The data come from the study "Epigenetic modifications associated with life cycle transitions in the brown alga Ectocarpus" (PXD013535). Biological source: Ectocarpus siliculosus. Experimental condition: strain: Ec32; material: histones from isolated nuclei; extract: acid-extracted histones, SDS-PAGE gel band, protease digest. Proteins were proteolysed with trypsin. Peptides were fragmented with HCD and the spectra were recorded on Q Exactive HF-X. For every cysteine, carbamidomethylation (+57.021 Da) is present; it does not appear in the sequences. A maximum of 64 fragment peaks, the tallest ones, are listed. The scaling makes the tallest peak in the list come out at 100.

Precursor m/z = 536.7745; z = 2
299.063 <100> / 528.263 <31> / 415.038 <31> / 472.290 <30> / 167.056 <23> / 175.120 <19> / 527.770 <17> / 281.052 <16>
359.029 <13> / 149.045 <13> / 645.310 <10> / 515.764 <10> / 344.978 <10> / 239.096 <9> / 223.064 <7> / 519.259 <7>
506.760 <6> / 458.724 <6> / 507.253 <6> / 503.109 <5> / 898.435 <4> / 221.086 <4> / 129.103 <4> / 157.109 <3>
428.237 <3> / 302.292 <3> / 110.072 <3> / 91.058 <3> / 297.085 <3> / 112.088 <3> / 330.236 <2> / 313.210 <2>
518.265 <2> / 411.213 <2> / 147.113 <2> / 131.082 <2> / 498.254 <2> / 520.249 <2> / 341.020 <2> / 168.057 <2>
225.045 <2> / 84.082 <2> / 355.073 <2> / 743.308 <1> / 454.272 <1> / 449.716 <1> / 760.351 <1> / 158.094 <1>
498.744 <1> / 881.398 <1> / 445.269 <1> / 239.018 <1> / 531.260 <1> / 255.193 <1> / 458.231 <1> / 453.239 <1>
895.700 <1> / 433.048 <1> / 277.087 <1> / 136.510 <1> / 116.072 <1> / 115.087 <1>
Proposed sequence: RRDHGFER, probability 0.95
Chemical formula: C44H69N19O13 | Theoretical neutral mass: 1071.5322 Da | Matched intensity: 24% | Bonds covered: 4 of 7 | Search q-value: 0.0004 | From protein: Phosphoadenylyl-sulfate reductase (Thioredoxin) (Esi_0274_0029, D7FUM6) | Measured neutral mass: 1071.534 Da | Order not fixed by the main ion series: H4-E7
Peak labels:
y1	175.120
y5	645.310
y7++	458.724
b2	313.210
b3	428.237
b7	898.435
b7++	449.716
y1-H2O	157.109
y1-NH3	158.094
y6-NH3	743.308
b3-NH3	411.213
b7-NH3	881.398
prec-H2O++	527.770
prec-NH3++	528.263
immonium H	110.072
immonium R-NH3	112.088